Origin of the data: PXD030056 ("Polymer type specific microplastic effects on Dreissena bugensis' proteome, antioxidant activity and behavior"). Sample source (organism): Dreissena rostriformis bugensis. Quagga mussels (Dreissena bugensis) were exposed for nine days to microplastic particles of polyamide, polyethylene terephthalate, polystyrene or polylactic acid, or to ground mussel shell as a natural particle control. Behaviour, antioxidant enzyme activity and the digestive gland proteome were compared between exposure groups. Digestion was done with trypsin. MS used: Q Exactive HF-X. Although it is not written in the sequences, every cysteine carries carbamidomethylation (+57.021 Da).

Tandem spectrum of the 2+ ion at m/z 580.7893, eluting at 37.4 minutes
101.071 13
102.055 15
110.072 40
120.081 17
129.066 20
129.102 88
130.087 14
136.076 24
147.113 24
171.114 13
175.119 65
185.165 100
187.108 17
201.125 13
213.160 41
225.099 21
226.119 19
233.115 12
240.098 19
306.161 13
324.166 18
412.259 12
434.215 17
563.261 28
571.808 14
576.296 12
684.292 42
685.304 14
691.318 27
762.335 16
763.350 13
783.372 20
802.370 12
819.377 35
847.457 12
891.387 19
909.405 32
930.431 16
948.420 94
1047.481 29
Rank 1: LVEQQEQMR - high
Precursor mass error: -1.3 ppm; Explained intensity: 44%; Bond coverage: 8 of 8; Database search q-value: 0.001; From protein: Pericentriolar material 1 protein C-terminal domain-containing protein (DPMN_103129, A0A9D4H7B7); Order not shown by the fragments: none
Peak labels:
101.071 13 imm Q
102.055 15 imm E
110.072 40 none
120.081 17 none
129.066 20 none
129.102 88 none
130.087 14 none
136.076 24 none
147.113 24 none
171.114 13 none
175.119 65 y(1)
185.165 100 a(2)
187.108 17 none
201.125 13 none
213.160 41 b(2)
225.099 21 none
226.119 19 none
233.115 12 none
240.098 19 none
306.161 13 y(2)
324.166 18 none
412.259 12 none
434.215 17 y(3)
563.261 28 y(4)
571.808 14 none
576.296 12 none
684.292 42 none
685.304 14 none
691.318 27 y(5)
762.335 16 none
763.350 13 none
783.372 20 none
802.370 12 none
819.377 35 y(6)
847.457 12 none
891.387 19 none
909.405 32 none
930.431 16 none
948.420 94 y(7)
1047.481 29 y(8)